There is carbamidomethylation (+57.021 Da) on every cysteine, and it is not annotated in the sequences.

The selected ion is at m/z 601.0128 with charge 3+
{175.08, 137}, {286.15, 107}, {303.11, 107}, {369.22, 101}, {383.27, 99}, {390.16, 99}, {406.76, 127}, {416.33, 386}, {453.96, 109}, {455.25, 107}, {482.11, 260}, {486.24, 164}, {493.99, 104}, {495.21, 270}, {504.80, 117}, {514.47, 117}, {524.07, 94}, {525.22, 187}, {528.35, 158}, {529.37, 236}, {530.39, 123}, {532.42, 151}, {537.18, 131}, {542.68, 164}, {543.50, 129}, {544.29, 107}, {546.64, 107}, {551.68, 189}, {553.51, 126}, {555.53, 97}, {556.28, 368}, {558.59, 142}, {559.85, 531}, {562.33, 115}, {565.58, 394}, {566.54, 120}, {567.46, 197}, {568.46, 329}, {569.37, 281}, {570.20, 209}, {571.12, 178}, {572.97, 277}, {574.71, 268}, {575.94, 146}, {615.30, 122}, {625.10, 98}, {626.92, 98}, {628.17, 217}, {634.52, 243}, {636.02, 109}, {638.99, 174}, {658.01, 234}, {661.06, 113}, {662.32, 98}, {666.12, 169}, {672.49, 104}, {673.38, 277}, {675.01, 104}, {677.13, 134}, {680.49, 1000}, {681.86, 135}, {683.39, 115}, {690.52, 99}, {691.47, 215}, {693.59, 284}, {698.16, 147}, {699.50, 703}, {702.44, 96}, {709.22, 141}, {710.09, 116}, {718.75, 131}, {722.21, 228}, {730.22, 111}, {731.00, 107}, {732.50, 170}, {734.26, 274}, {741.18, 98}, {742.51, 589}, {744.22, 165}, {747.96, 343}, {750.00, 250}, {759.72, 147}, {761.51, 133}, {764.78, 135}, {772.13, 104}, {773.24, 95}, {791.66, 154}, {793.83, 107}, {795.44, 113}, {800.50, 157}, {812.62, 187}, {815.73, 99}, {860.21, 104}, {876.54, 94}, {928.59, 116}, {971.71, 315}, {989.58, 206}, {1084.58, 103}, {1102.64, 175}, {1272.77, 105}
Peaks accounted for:
y1: 175.08
y2: 303.11
y3: 416.33
y4: 529.37
y6: 699.50
y7: 812.62
y10 2+: 556.28
y13 2+: 742.51
b6: 691.47
b8: 876.54
b9: 989.58
b9 2+: 495.21
b10: 1102.64
b12: 1272.77
b13 2+: 693.59
b14 2+: 750.00
y5-H2O: 568.46
b6-H2O: 673.38
Peptide: ETSPYLANLLLGLLQR, 99%
Modifications: none
Chemical formula: C82H137N21O24
Monoisotopic mass: 1800.0145 Da
Matched intensity: 27%
Measured neutral mass: 1800.017 Da

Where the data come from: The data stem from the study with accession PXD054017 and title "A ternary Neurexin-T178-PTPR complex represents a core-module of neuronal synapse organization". The study covers Mus musculus and Rattus norvegicus. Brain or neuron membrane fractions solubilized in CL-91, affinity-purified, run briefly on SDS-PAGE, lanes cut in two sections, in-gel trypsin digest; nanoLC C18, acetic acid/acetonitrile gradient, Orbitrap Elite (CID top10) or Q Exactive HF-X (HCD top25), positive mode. Sample conditions: material: brain membrane fraction; treatment: affinity purification with anti-RTN4R; method: Orbitrap Elite, CID top10. Protease used: trypsin. MS2 resolution: low (0.5 m/z tolerance).